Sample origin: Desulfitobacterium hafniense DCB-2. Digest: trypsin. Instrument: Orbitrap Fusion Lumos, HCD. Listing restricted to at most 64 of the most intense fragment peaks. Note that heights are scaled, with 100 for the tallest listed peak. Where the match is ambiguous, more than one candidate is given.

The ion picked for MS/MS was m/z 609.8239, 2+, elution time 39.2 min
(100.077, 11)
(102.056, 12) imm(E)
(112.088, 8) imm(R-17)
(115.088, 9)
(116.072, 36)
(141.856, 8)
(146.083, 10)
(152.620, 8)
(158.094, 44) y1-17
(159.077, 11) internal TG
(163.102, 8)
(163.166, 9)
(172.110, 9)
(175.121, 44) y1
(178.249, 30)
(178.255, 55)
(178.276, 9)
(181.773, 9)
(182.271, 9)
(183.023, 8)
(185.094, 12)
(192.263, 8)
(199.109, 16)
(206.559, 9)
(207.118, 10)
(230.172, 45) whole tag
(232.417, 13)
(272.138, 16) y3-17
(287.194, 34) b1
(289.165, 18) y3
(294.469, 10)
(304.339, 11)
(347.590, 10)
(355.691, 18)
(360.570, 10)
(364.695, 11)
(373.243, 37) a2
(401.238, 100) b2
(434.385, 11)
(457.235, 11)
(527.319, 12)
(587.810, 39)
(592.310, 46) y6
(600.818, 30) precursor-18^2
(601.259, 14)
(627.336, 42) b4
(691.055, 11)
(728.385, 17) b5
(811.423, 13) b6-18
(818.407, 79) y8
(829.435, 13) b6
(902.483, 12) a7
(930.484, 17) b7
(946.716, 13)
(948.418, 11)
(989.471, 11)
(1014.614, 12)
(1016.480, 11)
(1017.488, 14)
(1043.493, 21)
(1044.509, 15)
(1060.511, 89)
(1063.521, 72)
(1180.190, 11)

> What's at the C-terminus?
The residue is arginine (R).

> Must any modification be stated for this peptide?
Affirmative: a TMT 6/10/11-plex tag on the N-terminus.

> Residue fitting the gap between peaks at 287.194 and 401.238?
With a residue mass of 114.043, asparagine (N) matches the gap of 114.044.

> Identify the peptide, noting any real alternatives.
(tmt)-GNPETTTGGR
Confidence in the match: confident

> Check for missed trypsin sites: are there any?
Missed cleavages: none.

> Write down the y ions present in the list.
y1, y3, y6 and y8.